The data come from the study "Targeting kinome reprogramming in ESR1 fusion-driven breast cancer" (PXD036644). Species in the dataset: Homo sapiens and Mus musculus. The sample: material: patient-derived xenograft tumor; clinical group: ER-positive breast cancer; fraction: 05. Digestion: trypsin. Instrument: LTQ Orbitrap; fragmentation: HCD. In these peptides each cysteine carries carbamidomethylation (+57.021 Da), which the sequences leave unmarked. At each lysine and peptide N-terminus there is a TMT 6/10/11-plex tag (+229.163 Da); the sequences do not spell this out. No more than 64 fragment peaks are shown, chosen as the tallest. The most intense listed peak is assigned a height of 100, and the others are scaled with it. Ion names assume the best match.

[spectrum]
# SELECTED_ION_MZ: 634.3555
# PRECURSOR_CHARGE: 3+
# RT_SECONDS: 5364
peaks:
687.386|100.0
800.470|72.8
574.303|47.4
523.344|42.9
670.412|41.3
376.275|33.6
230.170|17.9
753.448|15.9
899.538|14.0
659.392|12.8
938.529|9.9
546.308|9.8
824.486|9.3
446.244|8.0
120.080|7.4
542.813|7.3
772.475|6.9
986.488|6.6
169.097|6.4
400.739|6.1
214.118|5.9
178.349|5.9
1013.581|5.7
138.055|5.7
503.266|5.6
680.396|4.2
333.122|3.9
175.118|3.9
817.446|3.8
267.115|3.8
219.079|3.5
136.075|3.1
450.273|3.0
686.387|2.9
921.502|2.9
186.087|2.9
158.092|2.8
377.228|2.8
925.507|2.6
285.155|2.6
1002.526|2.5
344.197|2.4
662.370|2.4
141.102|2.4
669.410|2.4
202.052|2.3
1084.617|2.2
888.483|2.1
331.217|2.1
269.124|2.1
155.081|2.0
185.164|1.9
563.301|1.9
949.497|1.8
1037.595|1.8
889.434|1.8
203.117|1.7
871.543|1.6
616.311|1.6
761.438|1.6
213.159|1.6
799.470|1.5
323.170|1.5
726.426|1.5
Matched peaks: 120.080 = immonium F, 158.092 = internal NA-CO, 185.164 = internal LV-CO, 186.087 = internal NA, 213.159 = internal LV, 214.118 = internal VN, 219.079 = internal AM(ox), 230.170 = intact tag, 285.155 = internal VNA, 331.217 = b1+, 333.122 = internal NAM(ox), 376.275 = y1+, 446.244 = b2+, 503.266 = b3+, 523.344 = y2+, 546.308 = a4+, 574.303 = b4+, 659.392 = a5+, 670.412 = y3+, 687.386 = b5+, 753.448 = y4-CH4SO+, 772.475 = a6+, 800.470 = b6+, 817.446 = y4+, 824.486 = y5-CH4SO+, 871.543 = a7+, 888.483 = y5+, 899.538 = b7+, 938.529 = y6-CH4SO+, 1002.526 = y6+, 1013.581 = b8+, 1037.595 = y7-CH4SO+, 1084.617 = b9+
Likeliest peptide: TDGALLVNAM(ox)FFK (prob. 0.99)
Modified residues: oxidation on M10
Chemical formula: C82[13C]8H143N17[15N]2O23S
Calculated mass: 1900.0534 Da
Precursor mass error: -4.6 ppm
Matched intensity: 84%
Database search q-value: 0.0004
Precursor neutral mass: 1900.045 Da
Order not shown by the fragments: none